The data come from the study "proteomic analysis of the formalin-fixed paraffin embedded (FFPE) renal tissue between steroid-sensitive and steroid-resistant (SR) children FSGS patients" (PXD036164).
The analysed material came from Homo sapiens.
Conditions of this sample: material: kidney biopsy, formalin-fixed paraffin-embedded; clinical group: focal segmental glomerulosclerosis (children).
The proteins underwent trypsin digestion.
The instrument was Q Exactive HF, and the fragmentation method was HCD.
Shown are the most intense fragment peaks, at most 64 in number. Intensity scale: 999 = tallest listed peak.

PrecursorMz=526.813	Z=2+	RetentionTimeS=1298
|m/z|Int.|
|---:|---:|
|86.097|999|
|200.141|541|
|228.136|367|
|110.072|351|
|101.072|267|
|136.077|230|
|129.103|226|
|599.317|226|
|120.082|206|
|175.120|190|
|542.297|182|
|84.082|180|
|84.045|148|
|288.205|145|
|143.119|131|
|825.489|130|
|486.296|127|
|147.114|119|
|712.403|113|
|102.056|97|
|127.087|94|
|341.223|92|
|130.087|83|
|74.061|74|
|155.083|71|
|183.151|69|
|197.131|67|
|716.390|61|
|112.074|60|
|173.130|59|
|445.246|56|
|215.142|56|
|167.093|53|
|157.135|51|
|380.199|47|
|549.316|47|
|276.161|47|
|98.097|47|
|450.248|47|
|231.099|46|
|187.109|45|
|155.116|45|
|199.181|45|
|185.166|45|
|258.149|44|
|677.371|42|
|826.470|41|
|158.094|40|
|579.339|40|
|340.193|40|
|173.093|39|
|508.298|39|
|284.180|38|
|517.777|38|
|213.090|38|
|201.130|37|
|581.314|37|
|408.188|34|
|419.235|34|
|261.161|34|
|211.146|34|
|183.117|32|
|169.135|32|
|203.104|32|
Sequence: [+57.0215]-AVILGPPGSGK
Assignment confidence: 70%
Also possible: nothing close
Observed mass: 1051.611 Da
What each peak is:
immonium K-NH3	84.082
immonium L/I	86.097
a1	101.072
internal GP-CO	127.087
y1-H2O	129.103
y1-NH3	130.087
y1	147.114
internal GP	155.083
y2-NH3	187.109
a2	200.141
b2	228.136
b3	341.223
y5	445.246
y6	542.297
y7-H2O	581.314
y7	599.317
y8	712.403
y9	825.489